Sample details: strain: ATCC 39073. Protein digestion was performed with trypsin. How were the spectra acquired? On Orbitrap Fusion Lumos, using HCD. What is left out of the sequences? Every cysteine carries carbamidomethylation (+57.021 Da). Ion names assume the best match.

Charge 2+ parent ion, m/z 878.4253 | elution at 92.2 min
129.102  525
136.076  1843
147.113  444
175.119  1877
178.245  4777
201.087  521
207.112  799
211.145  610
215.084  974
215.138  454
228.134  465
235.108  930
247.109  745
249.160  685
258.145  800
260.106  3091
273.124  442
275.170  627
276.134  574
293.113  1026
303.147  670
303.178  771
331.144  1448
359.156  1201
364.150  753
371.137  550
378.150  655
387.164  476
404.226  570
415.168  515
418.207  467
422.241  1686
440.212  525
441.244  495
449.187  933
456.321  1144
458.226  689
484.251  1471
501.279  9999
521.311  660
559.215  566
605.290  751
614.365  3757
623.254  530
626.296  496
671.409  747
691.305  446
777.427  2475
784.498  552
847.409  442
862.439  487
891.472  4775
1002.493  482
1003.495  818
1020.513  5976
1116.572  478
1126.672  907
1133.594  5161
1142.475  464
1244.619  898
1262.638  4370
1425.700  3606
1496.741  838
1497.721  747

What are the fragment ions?
  175.119 y(1)
  303.178 y(3)
  404.226 y(4)
  501.279 y(5)
  614.365 y(6)
  777.427 y(7)
  891.472 y(8)
  1020.513 y(9)
  1133.594 y(10)
  1262.638 y(11)
  1425.700 y(12)
  1496.741 y(13)
  260.106 b(3)
  331.144 b(4)
  623.254 b(6)
  1142.475 b(10)
  484.251 y(5)-NH3
  1002.493 y(9)-H2O
  1003.495 y(9)-NH3
  1116.572 y(10)-NH3
  1244.619 y(11)-H2O
  303.147 a(4)
  207.112 internal AY-CO
  211.145 internal LP
  235.108 internal AY
  293.113 internal YE
  364.150 internal AYE
  136.076 imm(Y)

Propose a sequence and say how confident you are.
- AGMAYELENYLPTGAR 99%

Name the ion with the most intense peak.
m/z 501.279, ion y(5), the last 5 residues (PTGAR), charge 1+.

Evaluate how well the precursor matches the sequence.
The m/z calculates to 878.4222, so the error is +3.6 ppm.

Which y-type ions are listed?
y1, y3, y4, y5, y6, y7, y8, y9, y10, y11, y12 and y13.